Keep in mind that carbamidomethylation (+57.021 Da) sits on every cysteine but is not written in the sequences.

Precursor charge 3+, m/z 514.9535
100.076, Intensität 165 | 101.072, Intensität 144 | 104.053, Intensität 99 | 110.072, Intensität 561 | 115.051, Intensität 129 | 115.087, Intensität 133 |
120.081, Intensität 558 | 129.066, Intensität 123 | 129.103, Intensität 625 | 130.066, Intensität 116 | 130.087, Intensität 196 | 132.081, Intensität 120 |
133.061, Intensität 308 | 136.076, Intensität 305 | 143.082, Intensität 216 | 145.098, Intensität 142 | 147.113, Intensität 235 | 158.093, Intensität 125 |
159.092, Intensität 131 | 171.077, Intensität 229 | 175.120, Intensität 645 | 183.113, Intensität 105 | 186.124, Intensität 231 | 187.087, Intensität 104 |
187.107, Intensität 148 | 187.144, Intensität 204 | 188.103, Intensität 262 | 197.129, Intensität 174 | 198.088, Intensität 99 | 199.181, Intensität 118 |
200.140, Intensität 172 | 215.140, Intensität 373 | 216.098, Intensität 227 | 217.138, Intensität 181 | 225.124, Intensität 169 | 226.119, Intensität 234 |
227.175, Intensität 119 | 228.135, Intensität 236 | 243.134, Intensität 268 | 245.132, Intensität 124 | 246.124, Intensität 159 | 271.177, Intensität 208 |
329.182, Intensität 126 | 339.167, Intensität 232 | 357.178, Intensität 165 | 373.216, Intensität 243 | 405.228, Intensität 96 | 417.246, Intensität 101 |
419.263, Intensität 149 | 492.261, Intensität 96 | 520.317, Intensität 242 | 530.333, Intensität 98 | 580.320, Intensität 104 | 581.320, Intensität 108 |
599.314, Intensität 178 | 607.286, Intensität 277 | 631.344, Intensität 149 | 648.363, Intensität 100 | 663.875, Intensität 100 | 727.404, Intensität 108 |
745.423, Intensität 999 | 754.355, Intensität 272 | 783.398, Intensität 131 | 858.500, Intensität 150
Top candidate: NTLELNLPQTSGKK
Estimated confidence: secure, 99%
Modifications: none; Formula: C66H115N19O23; Theoretical neutral mass: 1541.8413 Da; Precursor mass error: -1.7 ppm; Explained intensity: 34%; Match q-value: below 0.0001; Protein's organism: Neurospora crassa; Neutral mass: 1541.839 Da
Ions assigned: Q immonium 101.072; y1-H2O 129.103; y1-NH3 130.087; y1 147.113; a2 188.103; b2-H2O 198.088; b2 216.098; b3 329.182; internal ELN-H2O 339.167; internal ELN 357.178; y7++ 373.216; y4 419.263; y5 520.317; internal PQTSGK 599.314; y6-NH3 631.344; y6 648.363; y7-H2O 727.404; y7 745.423; y8 858.500

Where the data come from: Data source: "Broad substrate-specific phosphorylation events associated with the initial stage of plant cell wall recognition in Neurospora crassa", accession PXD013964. Sample organism: Neurospora crassa. Sample conditions: strain: FGSC 2489; genotype: wild type; medium: Vogel's salts, pre-grown on 2% sucrose; treatment: D-xylose; dose: 2 mM; time: 2 minute. The proteins underwent trypsin digestion. Which instrument? Q Exactive.